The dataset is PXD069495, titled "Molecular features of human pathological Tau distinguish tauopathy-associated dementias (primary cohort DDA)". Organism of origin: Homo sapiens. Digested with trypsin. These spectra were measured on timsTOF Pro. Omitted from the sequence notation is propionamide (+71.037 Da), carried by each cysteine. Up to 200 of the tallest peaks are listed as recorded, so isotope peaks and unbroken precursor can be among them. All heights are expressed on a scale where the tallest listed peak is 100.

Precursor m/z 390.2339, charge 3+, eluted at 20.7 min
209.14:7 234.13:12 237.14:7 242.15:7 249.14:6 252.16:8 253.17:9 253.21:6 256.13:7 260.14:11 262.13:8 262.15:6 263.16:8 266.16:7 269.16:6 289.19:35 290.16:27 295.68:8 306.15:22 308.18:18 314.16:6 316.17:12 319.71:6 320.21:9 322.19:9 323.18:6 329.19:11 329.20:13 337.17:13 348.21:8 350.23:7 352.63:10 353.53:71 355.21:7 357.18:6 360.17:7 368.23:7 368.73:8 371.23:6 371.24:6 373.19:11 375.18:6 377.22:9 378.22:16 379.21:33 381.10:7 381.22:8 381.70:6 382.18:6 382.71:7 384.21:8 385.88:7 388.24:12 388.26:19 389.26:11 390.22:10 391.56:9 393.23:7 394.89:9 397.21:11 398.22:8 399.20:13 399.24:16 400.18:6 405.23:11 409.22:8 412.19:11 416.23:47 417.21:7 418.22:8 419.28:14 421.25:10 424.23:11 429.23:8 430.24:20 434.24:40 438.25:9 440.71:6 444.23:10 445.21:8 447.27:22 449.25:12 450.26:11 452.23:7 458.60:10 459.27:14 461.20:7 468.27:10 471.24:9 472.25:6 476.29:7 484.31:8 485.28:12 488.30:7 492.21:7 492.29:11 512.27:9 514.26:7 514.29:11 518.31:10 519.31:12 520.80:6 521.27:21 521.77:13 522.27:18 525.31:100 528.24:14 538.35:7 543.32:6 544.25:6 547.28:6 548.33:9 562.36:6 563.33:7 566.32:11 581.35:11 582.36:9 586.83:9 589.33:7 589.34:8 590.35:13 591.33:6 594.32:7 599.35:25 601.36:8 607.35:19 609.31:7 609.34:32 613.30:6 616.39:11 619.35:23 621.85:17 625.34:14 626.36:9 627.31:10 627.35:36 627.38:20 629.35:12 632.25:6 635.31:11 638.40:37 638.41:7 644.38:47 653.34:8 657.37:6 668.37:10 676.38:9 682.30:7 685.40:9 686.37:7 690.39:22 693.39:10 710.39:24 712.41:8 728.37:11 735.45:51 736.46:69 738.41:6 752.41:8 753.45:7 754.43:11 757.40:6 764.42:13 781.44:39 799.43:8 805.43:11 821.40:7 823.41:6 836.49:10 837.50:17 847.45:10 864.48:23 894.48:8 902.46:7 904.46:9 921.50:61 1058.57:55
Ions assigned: y3 +AAK 289.19; y4 +V 388.26; y5 +H 525.31; y5^2+ 263.16; y6 +L 638.40; y6^2+ 319.71; y7 +P 735.45; y7^2+ 368.23; y8 +T 836.49; y9^2+ +F 492.29; y10^2+ +G 520.80; b4 434.24; b6 +PL 644.38; b7 +H 781.44; y4-NH3 371.23; b3-NH3 316.17; b4-H2O 416.23; b4-NH3 417.21; b5-NH3 514.26; b6-H2O 626.36; b6-NH3 627.35; b7-NH3 764.42; b7-NH3^2+ 382.71; a7 753.45; internal VAA 242.15; internal GFT 306.15; internal PLHV 447.27; internal TPLH 449.25; internal PLHVAA 589.34
Putative peptide: KGFTPLHVAAK
Confidence: high
Error: +2.9 ppm | Bonds covered: 8 of 10 | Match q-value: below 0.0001 | Order taken from the database: A9-K11